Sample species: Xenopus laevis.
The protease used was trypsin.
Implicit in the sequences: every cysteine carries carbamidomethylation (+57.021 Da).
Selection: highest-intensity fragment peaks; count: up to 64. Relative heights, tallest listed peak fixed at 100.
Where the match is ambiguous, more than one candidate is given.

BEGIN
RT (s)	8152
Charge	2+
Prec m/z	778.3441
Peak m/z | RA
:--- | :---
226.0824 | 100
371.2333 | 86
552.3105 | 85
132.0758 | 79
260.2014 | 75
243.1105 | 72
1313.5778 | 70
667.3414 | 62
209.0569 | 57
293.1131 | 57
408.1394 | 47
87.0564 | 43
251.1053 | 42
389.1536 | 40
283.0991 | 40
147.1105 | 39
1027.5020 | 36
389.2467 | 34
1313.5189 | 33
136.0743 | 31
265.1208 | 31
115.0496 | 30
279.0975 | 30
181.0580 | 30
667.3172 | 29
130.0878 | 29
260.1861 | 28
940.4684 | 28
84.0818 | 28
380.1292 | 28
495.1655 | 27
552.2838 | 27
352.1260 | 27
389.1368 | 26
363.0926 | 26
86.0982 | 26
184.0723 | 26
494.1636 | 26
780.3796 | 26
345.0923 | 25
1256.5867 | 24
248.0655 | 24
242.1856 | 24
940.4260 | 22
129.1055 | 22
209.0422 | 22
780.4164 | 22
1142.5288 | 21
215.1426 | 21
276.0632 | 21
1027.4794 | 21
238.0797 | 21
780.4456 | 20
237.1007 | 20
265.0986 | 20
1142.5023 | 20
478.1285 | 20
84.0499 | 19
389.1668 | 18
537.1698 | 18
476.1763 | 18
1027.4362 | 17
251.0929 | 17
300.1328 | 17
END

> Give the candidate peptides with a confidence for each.
1. NQGNDSCLDYEIK, probability 99%

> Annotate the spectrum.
[(84.08, "immonium K-NH3"), (86.10, "immonium L/I"), (87.06, "a1"), (129.11, "y1-H2O"), (130.09, "y1-NH3"), (136.07, "immonium Y"), (147.11, "y1"), (226.08, "b2-NH3"), (242.19, "y2-H2O"), (243.11, "b2"), (251.11, "DY-CO internal"), (260.20, "y2"), (265.12, "YE-CO internal"), (279.10, "DY internal"), (283.10, "b3-NH3"), (293.11, "YE internal"), (300.13, "b3"), (371.23, "y3-H2O"), (389.15, "CLD internal"), (389.25, "y3"), (408.14, "DYE internal"), (552.31, "y4"), (667.34, "y5"), (780.42, "y6"), (940.43, "y7"), (1027.48, "y8"), (1142.50, "y9"), (1256.59, "y10"), (1313.58, "y11")]